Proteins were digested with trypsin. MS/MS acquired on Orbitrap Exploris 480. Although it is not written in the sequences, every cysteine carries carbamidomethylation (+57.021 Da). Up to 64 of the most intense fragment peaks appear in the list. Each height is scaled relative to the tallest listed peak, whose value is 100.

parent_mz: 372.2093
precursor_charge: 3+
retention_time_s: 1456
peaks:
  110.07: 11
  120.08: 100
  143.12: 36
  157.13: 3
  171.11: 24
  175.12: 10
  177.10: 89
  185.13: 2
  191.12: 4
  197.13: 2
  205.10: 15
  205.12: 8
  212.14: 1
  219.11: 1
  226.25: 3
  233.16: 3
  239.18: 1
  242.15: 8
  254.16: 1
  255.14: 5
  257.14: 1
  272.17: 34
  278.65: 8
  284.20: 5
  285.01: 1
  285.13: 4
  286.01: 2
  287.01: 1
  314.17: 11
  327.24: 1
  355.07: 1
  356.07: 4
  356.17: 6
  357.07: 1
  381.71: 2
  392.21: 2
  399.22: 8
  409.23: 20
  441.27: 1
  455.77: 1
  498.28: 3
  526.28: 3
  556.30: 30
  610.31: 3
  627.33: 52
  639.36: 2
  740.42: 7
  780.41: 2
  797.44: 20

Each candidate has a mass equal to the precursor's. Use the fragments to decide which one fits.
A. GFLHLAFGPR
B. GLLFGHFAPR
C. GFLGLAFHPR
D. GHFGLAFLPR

Candidate C, GFLGLAFHPR. Matches among the b and y ions: 7 for A, 6 for B, 13 for C and 2 for D.

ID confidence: 99%
Ion assignments:
110.07 Imm-H
120.08 Imm-F
143.12 int LG-CO
157.13 int LA-CO
171.11 int LG
175.12 y(1)
177.10 a(2)
185.13 int LA
191.12 int AF-CO
205.10 b(2)
205.12 y(3)^2
219.11 int AF
242.15 int GLA
254.16 y(2)-H2O
255.14 y(2)-NH3
257.14 int FH-CO
272.17 y(2)
278.65 y(4)^2
284.20 int LGL
285.13 int FH
314.17 y(5)^2
356.17 int AFH
392.21 y(3)-NH3
399.22 y(7)^2
409.23 y(3)
455.77 y(8)^2
556.30 y(4)
610.31 y(5)-NH3
627.33 y(5)
740.42 y(6)
780.41 y(7)-NH3
797.44 y(7)